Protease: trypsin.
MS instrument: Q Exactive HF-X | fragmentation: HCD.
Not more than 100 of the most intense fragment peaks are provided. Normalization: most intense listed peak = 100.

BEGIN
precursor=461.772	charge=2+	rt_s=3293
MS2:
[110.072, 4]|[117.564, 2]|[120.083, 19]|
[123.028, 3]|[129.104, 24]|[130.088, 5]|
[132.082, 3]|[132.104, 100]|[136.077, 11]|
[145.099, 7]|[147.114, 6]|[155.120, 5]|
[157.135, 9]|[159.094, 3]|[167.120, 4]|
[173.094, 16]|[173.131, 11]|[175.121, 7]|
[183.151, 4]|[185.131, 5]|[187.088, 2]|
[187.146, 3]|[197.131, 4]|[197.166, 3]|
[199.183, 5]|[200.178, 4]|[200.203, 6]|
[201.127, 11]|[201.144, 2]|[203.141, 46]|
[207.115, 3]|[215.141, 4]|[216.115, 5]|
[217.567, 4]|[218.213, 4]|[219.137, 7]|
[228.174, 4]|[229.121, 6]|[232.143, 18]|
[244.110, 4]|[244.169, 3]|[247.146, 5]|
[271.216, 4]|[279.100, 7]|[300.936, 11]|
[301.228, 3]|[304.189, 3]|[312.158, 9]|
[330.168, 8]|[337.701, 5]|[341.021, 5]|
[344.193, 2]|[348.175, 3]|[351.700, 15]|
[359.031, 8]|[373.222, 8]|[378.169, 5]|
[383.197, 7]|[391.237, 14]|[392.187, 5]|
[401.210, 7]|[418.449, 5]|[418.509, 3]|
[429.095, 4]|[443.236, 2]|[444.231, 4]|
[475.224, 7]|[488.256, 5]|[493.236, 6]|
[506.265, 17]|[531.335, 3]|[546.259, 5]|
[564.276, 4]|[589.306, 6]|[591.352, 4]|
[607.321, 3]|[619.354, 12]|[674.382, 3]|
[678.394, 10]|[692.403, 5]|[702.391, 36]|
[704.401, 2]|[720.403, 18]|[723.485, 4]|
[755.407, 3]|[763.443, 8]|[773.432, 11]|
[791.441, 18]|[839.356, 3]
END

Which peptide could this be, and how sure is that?
KYDVITAI
Chance of being right: 0.90
Alternative assignments: none found

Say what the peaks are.
132.10 = y1, 136.08 = imm. Y, 185.13 = y2-H2O, 203.14 = y2, 304.19 = y3, 351.70 = b6-H2O(2+), 378.17 = internal YDV, 488.26 = b4-H2O, 506.27 = b4, 619.35 = b5, 692.40 = a6, 702.39 = b6-H2O, 720.40 = b6, 763.44 = a7, 773.43 = b7-H2O, 791.44 = b7